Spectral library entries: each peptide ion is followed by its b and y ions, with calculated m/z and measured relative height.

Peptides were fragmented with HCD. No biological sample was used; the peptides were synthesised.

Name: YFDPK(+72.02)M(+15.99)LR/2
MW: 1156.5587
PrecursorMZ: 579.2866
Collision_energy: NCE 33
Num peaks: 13
175.12 22 y1
288.20 5 y2
311.14 13 b2
318.18 1 y4^2
366.71 41 y5^2
424.22 5 y6^2
426.17 9 b3
435.24 8 y3
523.22 1 b4
635.35 8 y4
732.41 100 y5
847.43 43 y6
994.50 11 y7

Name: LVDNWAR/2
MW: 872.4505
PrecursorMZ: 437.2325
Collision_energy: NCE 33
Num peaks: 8
175.12 33 y1
213.16 9 b2
246.16 8 y2
328.19 1 b3
432.24 8 y3
546.28 43 y4
661.31 100 y5
760.37 29 y6

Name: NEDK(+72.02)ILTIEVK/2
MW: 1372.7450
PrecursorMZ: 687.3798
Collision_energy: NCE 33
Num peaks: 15
147.11 23 y1
244.09 40 b2
246.18 37 y2
359.12 16 b3
375.22 22 y3
488.31 27 y4
559.24 25 b4
589.36 52 y5
672.32 9 b5
702.44 100 y6
785.40 1 b6
815.52 63 y7
886.45 5 b7
1015.64 24 y8
1130.67 44 y9

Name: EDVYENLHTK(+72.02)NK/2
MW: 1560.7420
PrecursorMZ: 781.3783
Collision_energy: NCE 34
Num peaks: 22
147.11 13 y1
245.08 100 b2
261.16 26 y2
344.15 39 b3
461.27 24 y3
463.76 5 y7^2
507.21 5 b4
562.32 33 y4
609.81 12 y9^2
636.25 4 b5
659.34 8 y10^2
699.38 51 y5
716.86 3 y11^2
812.46 17 y6
863.38 3 b7
926.51 35 y7
1000.44 4 b8
1055.55 38 y8
1101.48 3 b9
1218.61 43 y9
1317.68 7 y10
1415.64 3 b11

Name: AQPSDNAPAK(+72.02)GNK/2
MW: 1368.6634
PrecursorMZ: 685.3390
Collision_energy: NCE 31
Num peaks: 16
147.11 100 y1
200.10 49 b2
261.16 11 y2
297.16 9 b3
318.18 11 y3
379.21 3 y7^2
384.19 12 b4
436.24 1 y8^2
518.29 8 y4
537.26 3 y10^2
585.79 79 y11^2
757.42 12 y7
871.46 11 y8
986.49 17 y9
1073.52 10 y10
1170.57 41 y11

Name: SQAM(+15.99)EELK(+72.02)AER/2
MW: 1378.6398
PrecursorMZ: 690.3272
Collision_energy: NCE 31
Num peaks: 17
175.12 75 y1
216.10 100 b2
287.14 43 b3
304.16 31 y2
344.70 1 y5^2
375.20 62 y3
434.17 2 b4
547.26 7 y8^2
563.21 3 b5
575.31 33 y4
582.78 5 y9^2
688.40 39 y5
692.26 3 b6
817.44 43 y6
946.48 60 y7
1093.52 35 y8
1164.56 57 y9

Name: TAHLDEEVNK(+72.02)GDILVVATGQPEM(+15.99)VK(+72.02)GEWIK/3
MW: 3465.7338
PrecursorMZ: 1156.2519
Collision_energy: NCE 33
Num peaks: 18
147.11 74 y1
260.20 27 y2
605.29 27 b10^2
632.34 43 y5
652.83 36 y10^2
691.32 72 b12^2
747.86 100 b13^2
796.35 26 b7
804.40 81 b14^2
832.46 46 y6
895.42 57 b8
1009.46 57 b9
1209.57 39 b10
1304.66 100 y10
1381.62 64 b12
1489.74 45 y12
1494.71 47 b13
1590.78 28 y13

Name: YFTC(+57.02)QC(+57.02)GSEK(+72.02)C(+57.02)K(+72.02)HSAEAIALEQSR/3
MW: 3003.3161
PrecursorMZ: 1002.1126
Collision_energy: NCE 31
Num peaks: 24
175.12 78 y1
262.15 41 y2
311.14 100 b2
390.21 24 y3
412.19 62 b3
444.25 4 y8^2
519.25 63 y4
632.34 69 y5
656.34 82 y12^2
667.26 7 b10^2
703.37 94 y6
816.46 48 y7
847.34 2 b12^2
887.49 62 y8
915.87 6 b13^2
917.33 4 b7
936.47 7 y15^2
1016.54 62 y9
1073.02 100 y18^2
1087.57 32 y10
1174.61 44 y11
1308.06 2 b21^2
1311.67 8 y12
1511.78 6 y13

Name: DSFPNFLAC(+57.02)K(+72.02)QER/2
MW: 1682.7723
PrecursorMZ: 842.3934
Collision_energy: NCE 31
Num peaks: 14
175.12 100 y1
203.07 32 b2
304.16 50 y2
350.13 16 b3
432.22 60 y3
447.19 17 b4
632.34 74 y4
667.83 13 y10^2
708.30 44 b6
792.37 3 y5
821.38 6 b7
1237.60 5 y9
1334.65 1 y10
1380.63 2 b11

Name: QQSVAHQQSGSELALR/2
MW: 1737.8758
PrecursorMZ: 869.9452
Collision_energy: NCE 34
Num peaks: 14
175.12 52 y1
257.12 27 b2
359.24 16 y3
613.32 31 y11^2
634.29 17 b12^2
651.32 24 b6
741.89 18 y14^2
745.42 20 y7
832.45 46 y8
960.51 57 y9
1088.57 100 y10
1225.63 70 y11
1296.67 79 y12
1482.77 48 y14

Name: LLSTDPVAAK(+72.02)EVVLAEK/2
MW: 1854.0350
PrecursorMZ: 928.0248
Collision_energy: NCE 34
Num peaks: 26
147.11 20 y1
227.18 67 b2
276.16 12 y2
314.21 19 b3
347.19 26 y3
460.28 34 y4
494.29 2 y8^2
529.81 1 y9^2
530.28 15 b5
559.34 22 y5
565.33 2 y10^2
658.41 16 y6
663.39 25 y12^2
726.40 4 b7
787.46 25 y7
797.44 2 b8
868.48 3 b9
987.57 30 y8
1058.61 49 y9
1129.65 81 y10
1197.64 2 b11
1228.71 12 y11
1325.77 100 y12
1440.79 17 y13
1541.84 9 y14
1628.87 14 y15

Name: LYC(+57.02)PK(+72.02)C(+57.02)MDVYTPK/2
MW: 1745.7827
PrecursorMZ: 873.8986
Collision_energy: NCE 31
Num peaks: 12
147.11 16 y1
244.17 100 y2
277.15 60 b2
345.21 48 y3
508.28 7 y4
607.34 15 y5
620.26 3 b9^2
722.37 11 y6
752.32 7 b11^2
853.41 23 y7
1013.44 1 y8
1213.56 1 y9

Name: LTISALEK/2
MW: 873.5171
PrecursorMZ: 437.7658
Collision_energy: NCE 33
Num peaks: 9
147.11 26 y1
215.14 32 b2
276.16 48 y2
389.24 40 y3
415.26 1 b4
460.28 46 y4
486.29 9 b5
660.39 100 y6
761.44 67 y7